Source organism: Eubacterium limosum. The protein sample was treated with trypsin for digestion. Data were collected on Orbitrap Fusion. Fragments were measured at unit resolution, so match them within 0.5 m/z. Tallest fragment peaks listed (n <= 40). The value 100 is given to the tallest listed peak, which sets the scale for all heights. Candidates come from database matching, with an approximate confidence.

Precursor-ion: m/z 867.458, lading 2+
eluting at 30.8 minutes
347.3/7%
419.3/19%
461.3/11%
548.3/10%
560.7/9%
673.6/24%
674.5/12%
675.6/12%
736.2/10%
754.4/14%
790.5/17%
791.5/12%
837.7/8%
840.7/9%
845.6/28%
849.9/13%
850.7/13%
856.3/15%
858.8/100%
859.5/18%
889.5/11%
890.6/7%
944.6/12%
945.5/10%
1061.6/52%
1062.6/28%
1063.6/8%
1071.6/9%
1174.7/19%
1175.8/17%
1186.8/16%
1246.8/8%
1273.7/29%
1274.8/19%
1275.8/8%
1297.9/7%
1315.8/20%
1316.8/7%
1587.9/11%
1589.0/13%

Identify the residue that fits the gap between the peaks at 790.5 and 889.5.
Measured gap 99.0 versus residue mass 99.1: a match to valine (V).

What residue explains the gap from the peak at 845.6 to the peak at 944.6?
The peaks are 99.0 apart, matching valine (V) with residue mass 99.1.

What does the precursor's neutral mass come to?
(m/z − 1.00728) × 2 = 1732.901 Da.

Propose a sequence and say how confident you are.
RFDELEVGDIVGGTVK (99%)

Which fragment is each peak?
mz,ion
347.3,y3
461.3,y5
673.6,y7
845.6,y9
944.6,y10
1186.8,y12
1315.8,y13
419.3,b3
548.3,b4
790.5,b6
889.5,b7
1061.6,b9
1174.7,b10
1273.7,b11
1587.9,b15
1297.9,y13-18
858.8,p-18(2+)
674.5,y7 M+1
890.6,b7 M+1
1062.6,b9 M+1
1175.8,b10 M+1
1274.8,b11 M+1
1316.8,y13 M+1